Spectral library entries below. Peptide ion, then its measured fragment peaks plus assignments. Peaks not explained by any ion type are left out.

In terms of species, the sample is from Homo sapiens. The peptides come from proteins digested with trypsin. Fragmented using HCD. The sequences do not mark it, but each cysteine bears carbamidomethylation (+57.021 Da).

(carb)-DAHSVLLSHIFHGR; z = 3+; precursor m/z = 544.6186
120.081 (0.88) [imm. F]  159.112 (0.18) [int(SV-CO)]  175.118 (0.45) [y1]  181.108 (0.09) [int(AH-CO)]  187.108 (0.20) [int(SV)]
201.123 (0.08) [int(LS)]  209.103 (0.17) [int(AH)]  225.098 (0.23) [int(HS)]  232.141 (0.16) [y2]  285.134 (0.09) [int(FH)]
300.191 (0.14) [int(SVL)]  367.136 (0.17) [b3]  369.199 (0.33) [y3]  383.709 (0.30) [y6 2+]  427.225 (0.08) [y7 2+]
454.170 (0.18) [b4]  516.267 (1.00) [y4]  535.233 (0.20) [b5-H2O]  553.243 (0.08) [b5]  629.356 (0.60) [y5]
666.321 (0.17) [b6]  766.414 (0.09) [y6]  848.420 (0.15) [b8-H2O]  853.443 (0.32) [y7]
Confidence: 0.99

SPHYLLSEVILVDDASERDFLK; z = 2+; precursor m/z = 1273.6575
273.134 (0.08) [int(HY-CO)]  301.128 (0.18) [int(HY)]  304.139 (0.17) [b3-H2O]  322.150 (0.12) [b3]  414.212 (0.12) [int(HYL)]
485.213 (0.17) [b4]  527.299 (0.10) [int(HYLL)]  598.296 (0.23) [b5]  678.388 (0.08) [y5]  683.380 (0.07) [a6]
711.379 (0.26) [b6]  909.447 (0.11) [b8-H2O]  927.450 (0.12) [b8]  965.501 (0.27) [y8]  1026.526 (0.28) [b9]
1080.527 (0.31) [y9]  1139.605 (0.22) [b10]  1144.072 (0.07) [b20 2+]  1172.603 (0.08) [y20-H2O 2+]  1181.617 (1.00) [y20 2+]
1195.555 (0.31) [y10]  1252.690 (0.13) [b11]  1264.656 (0.28) [prec-H2O 2+]  1294.626 (0.24) [y11]  1351.756 (0.14) [b12]
1407.706 (0.31) [y12]  1520.793 (0.25) [y13]  1619.876 (0.16) [y14]  1748.892 (0.11) [y15]  1835.939 (0.28) [y16]
1949.016 (0.18) [y17]  2062.104 (0.13) [y18]  2225.159 (0.08) [y19]
Confidence: 0.99